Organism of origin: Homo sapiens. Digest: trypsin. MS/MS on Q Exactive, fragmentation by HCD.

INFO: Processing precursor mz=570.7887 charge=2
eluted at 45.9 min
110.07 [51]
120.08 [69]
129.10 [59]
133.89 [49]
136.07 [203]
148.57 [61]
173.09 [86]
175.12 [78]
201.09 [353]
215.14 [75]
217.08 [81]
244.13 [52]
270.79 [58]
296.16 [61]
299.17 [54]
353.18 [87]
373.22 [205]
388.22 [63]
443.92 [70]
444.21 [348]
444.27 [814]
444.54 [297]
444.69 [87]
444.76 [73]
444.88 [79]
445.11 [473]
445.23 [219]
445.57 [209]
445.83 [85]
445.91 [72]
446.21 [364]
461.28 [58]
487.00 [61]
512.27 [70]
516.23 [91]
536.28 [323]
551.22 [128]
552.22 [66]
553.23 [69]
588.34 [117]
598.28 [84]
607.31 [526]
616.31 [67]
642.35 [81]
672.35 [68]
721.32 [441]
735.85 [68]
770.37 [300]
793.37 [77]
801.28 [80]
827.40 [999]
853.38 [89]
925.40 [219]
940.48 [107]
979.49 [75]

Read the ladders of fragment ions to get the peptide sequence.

The precursor ion (m/z 570.7887, charge 2+) has a neutral mass of 1139.563 Da.

Reading the y ions from the C-terminus, with water plus a proton (19.018) as the start:
y1 175.12: +156.10 = R
y3 373.22: +198.10 = tentatively P + T, order unknown
y4 536.28: +163.06 = Y
y5 607.31: +71.03 = A
y6 770.37: +163.06 = Y
y7 827.40: +57.03 = G
y8 940.48: +113.08 = L/I
From the end of the y ladder to the whole peptide (MH+): 200.09 = tentatively A + E, order unknown

That gives [gap 200.09]LGYAY[gap 198.10]R; these steps do not settle the rest. Read L as L or I.

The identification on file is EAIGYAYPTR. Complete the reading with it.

EA accounts for the 200.09 gap (calc. 200.080).
PT accounts for the 198.10 gap (calc. 198.100).
The whole peptide comes to 1139.561 Da, against 1139.563 measured.

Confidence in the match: 0.99
Fragment annotation: 136.07 Y immonium, 173.09 a2, 175.12 y1, 201.09 b2, 296.16 b3-18, 353.18 b4-18, 373.22 y3, 536.28 y4, 607.31 y5, 770.37 y6, 827.40 y7, 940.48 y8